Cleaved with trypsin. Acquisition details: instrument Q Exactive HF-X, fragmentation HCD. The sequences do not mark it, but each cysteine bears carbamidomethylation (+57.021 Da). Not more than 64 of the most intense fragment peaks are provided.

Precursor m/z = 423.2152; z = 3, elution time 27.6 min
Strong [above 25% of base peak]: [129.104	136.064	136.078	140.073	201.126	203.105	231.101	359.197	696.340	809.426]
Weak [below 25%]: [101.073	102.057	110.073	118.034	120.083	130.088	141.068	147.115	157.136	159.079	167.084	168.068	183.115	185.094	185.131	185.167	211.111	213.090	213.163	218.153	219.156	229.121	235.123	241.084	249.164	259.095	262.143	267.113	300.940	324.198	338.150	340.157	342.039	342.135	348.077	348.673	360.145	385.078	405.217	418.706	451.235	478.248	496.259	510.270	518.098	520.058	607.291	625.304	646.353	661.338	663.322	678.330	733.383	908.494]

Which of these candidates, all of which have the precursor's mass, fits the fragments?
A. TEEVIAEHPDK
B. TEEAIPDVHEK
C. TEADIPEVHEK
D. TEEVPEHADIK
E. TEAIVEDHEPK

Option: A; peptide: TEEVIAEHPDK.

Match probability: 0.99
Peak labels: immonium E at 102.06, immonium H at 110.07, y1-H2O at 129.10, y1-NH3 at 130.09, y1 at 147.12, int(IA-CO) at 157.14, int(IA) at 185.13, int(VI-CO) at 185.17, int(EV-CO) at 201.13, a2 at 203.11, int(EV-H2O) at 211.11, b2-H2O at 213.09, int(VI) at 213.16, int(EV) at 229.12, b2 at 231.10, int(HP) at 235.12, int(EE-H2O) at 241.08, int(EE) at 259.10, y2 at 262.14, int(EH) at 267.11, int(AEH) at 338.15, y6-NH3 2+ at 340.16, b3-H2O at 342.14, y6 2+ at 348.67, y3 at 359.20, b3 at 360.15, y7 2+ at 405.22, int(IAEH) at 451.24, y4-H2O at 478.25, y4 at 496.26, y9-H2O 2+ at 510.27, y5-H2O at 607.29, y5 at 625.30, y6-H2O at 678.33, y6 at 696.34, y7 at 809.43, y8 at 908.49